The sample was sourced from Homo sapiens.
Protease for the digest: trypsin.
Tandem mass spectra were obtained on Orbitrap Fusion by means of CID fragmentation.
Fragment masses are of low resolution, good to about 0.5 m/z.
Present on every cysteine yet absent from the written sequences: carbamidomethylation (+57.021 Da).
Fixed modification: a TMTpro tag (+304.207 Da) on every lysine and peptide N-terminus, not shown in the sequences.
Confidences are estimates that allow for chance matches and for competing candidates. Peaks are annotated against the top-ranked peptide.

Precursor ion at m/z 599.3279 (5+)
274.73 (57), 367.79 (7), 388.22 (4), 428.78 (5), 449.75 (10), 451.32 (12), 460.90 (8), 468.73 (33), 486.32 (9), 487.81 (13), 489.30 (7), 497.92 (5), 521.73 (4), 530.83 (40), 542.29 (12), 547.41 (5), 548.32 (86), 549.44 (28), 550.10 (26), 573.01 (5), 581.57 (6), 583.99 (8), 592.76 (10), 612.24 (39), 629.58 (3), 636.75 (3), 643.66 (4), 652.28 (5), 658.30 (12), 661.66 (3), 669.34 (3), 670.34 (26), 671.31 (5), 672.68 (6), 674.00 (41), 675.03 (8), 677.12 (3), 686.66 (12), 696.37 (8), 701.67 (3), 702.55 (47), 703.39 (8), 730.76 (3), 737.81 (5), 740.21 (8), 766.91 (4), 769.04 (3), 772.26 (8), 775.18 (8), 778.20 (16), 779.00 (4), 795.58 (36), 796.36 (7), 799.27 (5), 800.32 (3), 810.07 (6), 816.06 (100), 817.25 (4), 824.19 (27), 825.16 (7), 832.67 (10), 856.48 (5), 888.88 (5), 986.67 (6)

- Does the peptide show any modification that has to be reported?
  Nope.

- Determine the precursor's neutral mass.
  A neutral mass of 2991.603 Da follows from (m/z − 1.00728) × 5.

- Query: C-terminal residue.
  K, that is, lysine.

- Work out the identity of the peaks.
  274.73 y2 2+
451.32 y1
486.32 b6 2+
548.32 y2
549.44 y2 13C
652.28 b3-H2O
670.34 b3
671.31 b3 13C
674.00 y9 2+
702.55 y10 2+ or b7 2+
766.91 y11 2+
795.58 y12 2+ or b9 2+
824.19 b10 2+ or b5
986.67 b13 2+

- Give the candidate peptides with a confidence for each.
  FSMPGFKGEGPEVDMNLPK [very high]